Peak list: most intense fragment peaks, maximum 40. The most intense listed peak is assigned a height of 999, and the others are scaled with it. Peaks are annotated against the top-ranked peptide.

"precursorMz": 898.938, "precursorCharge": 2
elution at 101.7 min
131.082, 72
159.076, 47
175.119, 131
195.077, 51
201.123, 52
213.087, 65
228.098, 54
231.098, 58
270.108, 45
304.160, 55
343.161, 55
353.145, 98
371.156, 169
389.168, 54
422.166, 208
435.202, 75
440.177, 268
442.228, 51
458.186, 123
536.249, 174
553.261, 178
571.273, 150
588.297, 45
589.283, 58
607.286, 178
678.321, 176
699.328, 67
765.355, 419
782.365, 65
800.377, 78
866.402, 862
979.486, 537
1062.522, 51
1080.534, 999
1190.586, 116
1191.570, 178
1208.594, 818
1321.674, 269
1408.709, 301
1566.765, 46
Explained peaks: 175.119 is y1, 304.160 is y2, 435.202 is y3, 536.249 is y4, 607.286 is y5, 678.321 is y6, 765.355 is y7, 866.402 is y8, 979.486 is y9, 1080.534 is y10, 1208.594 is y11, 1321.674 is y12, 1408.709 is y13, 1566.765 is y15, 231.098 is b2, 389.168 is b4, 589.283 is b6, 1190.586 is b12, 1062.522 is y10-H2O, 1191.570 is y11-NH3, 213.087 is b2-H2O, 270.108 is b3-H2O, 371.156 is b4-H2O, 458.186 is b5-H2O, 571.273 is b6-H2O, 699.328 is b7-H2O, 800.377 is b8-H2O, 131.082 is internal-TG-CO, 159.076 is internal-TG, 201.123 is internal-SL
Best hit: ETGTSLQTLTSAATMER (0.99)
Modifications: none
Formula: C72H125N21O30S
Calculated monoisotopic mass: 1795.8622 Da
Share of listed intensity explained: 86%
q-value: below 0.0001
Observed mass: 1795.861 Da
Order not shown by the fragments: E1-T2, G3-T4

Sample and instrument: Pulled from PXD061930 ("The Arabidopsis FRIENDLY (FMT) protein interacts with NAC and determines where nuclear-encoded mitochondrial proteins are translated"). Organism(s): Arabidopsis thaliana. Conditions of this sample: material: seedlings; time: 8 days growth, 6 h biotin labelling; medium: liquid medium; extract: streptavidin-purified biotinylated proteins, on-bead trypsin digest. Proteins were proteolysed with trypsin. MS instrument: Q Exactive Plus.